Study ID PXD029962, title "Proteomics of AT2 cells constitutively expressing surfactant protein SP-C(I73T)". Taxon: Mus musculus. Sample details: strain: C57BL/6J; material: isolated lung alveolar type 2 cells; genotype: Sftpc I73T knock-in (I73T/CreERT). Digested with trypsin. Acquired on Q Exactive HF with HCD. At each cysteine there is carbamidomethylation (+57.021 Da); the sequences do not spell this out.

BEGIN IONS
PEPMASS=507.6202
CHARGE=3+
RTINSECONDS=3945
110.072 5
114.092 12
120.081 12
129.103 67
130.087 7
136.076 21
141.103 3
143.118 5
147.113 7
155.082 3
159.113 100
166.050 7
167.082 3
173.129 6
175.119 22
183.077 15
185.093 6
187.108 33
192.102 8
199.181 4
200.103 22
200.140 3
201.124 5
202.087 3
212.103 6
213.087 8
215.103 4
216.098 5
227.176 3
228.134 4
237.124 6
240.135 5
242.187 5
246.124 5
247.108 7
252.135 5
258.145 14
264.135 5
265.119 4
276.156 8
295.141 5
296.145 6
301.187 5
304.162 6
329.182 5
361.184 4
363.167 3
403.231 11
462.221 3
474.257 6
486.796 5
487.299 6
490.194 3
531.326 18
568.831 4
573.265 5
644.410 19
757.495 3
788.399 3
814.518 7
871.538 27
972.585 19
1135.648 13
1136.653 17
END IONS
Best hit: SVAQYTGGIIKVER, probability 99%
Modifications: none
Bonds covered: 12 of 13
Neutral mass: 1519.839 Da
Assignments: 136.08 imm(Y), 159.11 a2, 175.12 y1, 187.11 b2, 199.18 internal-II-28, 200.10 internal-AQ, 216.10 internal-TGG, 227.18 internal-II, 228.13 internal-GGI, 237.12 internal-YT-28, 240.14 b3-18, 242.19 internal-IK, 247.11 internal-YT-18, 258.15 b3, 265.12 internal-YT, 304.16 y2, 329.18 internal-TGGI, 363.17 internal-AQY, 403.23 y3, 486.80 y9^2+, 487.30 y9^2+ isotope, 531.33 y4, 644.41 y5, 757.50 y6, 814.52 y7, 871.54 y8, 972.59 y9, 1135.65 y10, 1136.65 y10 isotope